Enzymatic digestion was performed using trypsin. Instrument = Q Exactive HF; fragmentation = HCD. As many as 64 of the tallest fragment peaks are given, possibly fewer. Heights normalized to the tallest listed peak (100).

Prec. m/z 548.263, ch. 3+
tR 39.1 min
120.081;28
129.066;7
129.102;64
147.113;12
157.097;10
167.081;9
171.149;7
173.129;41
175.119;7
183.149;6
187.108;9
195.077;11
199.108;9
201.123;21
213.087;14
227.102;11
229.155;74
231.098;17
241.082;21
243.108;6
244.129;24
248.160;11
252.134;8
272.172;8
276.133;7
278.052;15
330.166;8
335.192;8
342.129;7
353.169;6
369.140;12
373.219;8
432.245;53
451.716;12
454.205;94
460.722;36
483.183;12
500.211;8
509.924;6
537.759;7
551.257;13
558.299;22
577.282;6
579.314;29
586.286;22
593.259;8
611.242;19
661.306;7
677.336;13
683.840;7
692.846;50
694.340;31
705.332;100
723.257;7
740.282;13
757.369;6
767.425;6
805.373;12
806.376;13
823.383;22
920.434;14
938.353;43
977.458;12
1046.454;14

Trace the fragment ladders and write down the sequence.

A precursor at m/z 548.263 with charge 3+ means a neutral mass of 1641.767 Da.

The y ladder begins at 19.018 (water plus a proton) and is read from the C-terminus:
y1 147.113: +128.095 = K
y2 248.160: +101.047 = T
y3 335.192: +87.032 = S
y4 432.245: +97.053 = P
y5 579.314: +147.069 = F
y6 694.340: +115.026 = D
y7 823.383: +129.043 = E
y8 920.434: +97.051 = P
y9 977.458: +57.024 = G
How far from the last y ion to MH+? 665.32 = residues not identified by this step

From these steps alone: <665.32>GPEDFPSTK.

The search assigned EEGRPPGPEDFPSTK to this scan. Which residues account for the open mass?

- EEGRPP: calculated 665.313, observed 665.32
The whole peptide comes to 1641.763 Da, against 1641.767 measured.

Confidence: 99%
Ion assignments:
120.081 Imm-F
129.102 y1-H2O
147.113 y1
199.108 int PE-CO
227.102 int PE
231.098 a2
241.082 b2-H2O
248.160 y2
252.134 int PPG
276.133 b5-H2O^2+
335.192 y3
342.129 int PED
353.169 b7-H2O^2+
432.245 y4
451.716 y8-H2O^2+
454.205 b4-H2O
460.722 y8^2+
537.759 y10^2+
551.257 b5-H2O
577.282 y11-H2O^2+
579.314 y5
586.286 y11^2+
593.259 int PPGPED
683.840 y13-H2O^2+
692.846 y13^2+
694.340 y6
705.332 b7-H2O
757.369 y14^2+
805.373 y7-H2O
823.383 y7
920.434 y8
977.458 y9
1046.454 b10-H2O